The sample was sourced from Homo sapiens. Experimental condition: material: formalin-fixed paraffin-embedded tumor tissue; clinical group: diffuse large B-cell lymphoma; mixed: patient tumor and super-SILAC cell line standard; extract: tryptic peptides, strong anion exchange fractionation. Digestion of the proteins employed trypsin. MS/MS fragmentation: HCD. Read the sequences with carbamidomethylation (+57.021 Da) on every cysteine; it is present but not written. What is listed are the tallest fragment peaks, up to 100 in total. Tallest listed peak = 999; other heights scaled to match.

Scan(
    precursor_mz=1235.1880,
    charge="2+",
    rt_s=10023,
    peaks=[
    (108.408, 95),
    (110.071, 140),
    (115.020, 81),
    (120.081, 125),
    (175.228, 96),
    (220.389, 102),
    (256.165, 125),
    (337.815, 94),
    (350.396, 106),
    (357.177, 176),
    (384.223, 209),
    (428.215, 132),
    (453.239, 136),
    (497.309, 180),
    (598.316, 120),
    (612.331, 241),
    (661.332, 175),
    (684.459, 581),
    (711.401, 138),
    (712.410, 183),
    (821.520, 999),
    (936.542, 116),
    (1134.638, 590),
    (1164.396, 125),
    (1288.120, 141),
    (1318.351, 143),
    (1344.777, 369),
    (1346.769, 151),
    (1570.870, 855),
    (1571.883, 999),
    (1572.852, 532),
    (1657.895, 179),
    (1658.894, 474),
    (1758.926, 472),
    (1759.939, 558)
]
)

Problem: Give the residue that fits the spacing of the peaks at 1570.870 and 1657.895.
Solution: The residue matching the gap of 87.025 is serine (S), residue mass 87.032.

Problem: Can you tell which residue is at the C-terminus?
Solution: Lysine, i.e. K.

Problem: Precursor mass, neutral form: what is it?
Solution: 2468.361 Da [(m/z − 1.00728) × 2].

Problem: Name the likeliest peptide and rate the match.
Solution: IAAAGLDVTSPEPLPTN(+0.98)HPLLTLK (confidence 0.99)

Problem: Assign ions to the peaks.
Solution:
y7	821.52
y14 isotope	1571.88
y14	1570.87
y10	1134.64
y6	684.46
y16 isotope	1759.94
y16	1758.93
y12	1344.78
b7	612.33
b5	384.22
b6	497.31
y15	1657.90
int AGLD	357.18
immonium H	110.07
b8	711.40
b3	256.17
y8	936.54

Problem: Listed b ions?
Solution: b3, b5, b6, b7 and b8.

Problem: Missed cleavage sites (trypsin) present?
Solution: Count: 0.

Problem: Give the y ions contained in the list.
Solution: y6, y7, y8, y10, y12, y14, y15 and y16.